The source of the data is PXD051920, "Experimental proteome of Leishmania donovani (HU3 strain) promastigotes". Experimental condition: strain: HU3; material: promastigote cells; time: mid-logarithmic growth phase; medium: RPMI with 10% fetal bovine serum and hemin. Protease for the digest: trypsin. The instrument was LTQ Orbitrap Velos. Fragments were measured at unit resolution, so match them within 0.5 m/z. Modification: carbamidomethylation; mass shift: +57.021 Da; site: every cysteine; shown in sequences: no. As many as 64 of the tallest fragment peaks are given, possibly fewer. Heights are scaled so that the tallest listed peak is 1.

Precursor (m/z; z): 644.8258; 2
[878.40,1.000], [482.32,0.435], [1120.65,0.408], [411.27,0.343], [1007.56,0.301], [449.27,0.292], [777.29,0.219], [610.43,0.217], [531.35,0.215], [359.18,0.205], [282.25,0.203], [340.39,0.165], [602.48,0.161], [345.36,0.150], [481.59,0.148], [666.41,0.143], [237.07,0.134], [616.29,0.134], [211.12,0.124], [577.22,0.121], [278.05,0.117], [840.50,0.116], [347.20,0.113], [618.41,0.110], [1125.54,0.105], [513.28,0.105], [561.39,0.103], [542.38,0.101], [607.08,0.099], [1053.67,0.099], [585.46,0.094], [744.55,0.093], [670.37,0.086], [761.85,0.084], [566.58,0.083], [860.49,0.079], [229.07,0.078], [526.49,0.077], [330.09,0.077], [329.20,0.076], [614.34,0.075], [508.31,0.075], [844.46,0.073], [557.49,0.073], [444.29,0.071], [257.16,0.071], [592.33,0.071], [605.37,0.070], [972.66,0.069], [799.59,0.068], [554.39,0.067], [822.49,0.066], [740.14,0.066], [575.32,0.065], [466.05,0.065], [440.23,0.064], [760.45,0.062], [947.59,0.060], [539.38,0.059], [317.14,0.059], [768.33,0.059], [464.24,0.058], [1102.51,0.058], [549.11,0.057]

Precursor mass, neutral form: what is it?
1287.637 Da [(m/z − 1.00728) × 2].

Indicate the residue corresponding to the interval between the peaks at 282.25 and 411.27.
Spacing 129.02 -> glutamate (E), residue mass 129.04.

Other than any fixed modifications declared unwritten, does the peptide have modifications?
None.

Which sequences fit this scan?
APLETEAQGNMK, probability 90%

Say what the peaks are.
278.05 [y2], 282.25 [b3], 411.27 [b4], 449.27 [y4], 577.22 [y5], 760.45 [y7-NH3], 777.29 [y7], 822.49 [b8-H2O], 840.50 [b8], 860.49 [y8-H2O], 878.40 [y8], 1007.56 [y9], 1102.51 [y10-H2O], 1120.65 [y10], 1125.54 [b11-NH3]

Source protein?
C2 domain containing protein, putative (LdCL_130008900, A0A3S5H6N3), residues 213 to 224; number of other genes with the same peptide: 2.

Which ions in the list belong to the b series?
b3, b4 and b8.

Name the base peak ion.
You are looking at y8 at m/z 878.40, which corresponds to the last 8 residues (TEAQGNMK), charge 1+.